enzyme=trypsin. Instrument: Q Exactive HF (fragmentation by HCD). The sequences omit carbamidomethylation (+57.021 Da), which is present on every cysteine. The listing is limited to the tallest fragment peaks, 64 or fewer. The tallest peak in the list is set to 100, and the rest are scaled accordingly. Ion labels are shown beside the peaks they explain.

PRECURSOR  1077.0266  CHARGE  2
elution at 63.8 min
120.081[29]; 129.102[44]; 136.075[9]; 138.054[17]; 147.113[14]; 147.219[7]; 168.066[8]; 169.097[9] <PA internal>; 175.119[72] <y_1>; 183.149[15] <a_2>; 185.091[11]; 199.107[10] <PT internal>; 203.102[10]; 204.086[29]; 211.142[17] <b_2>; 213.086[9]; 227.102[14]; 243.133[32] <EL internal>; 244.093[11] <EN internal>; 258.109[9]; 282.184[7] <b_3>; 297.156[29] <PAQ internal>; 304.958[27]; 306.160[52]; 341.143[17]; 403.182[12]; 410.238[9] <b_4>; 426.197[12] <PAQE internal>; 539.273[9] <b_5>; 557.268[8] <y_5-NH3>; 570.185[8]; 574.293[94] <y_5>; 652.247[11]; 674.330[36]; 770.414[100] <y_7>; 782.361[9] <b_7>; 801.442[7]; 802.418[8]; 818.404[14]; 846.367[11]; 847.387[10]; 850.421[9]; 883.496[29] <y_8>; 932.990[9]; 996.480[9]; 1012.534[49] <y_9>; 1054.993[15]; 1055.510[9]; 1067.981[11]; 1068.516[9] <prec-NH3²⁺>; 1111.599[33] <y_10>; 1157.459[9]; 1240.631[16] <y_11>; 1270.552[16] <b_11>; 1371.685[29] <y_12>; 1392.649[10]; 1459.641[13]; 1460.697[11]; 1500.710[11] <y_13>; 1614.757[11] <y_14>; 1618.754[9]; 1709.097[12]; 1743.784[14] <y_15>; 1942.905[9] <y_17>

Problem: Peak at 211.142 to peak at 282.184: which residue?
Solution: Subtraction gives 71.042, which matches the residue mass of alanine (A) (71.037).

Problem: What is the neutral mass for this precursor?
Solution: 2152.039 Da, which is the difference m/z − 1.00728 multiplied by 2.

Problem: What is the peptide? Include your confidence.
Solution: IPAQENEMEVELPVPTNSR, 99%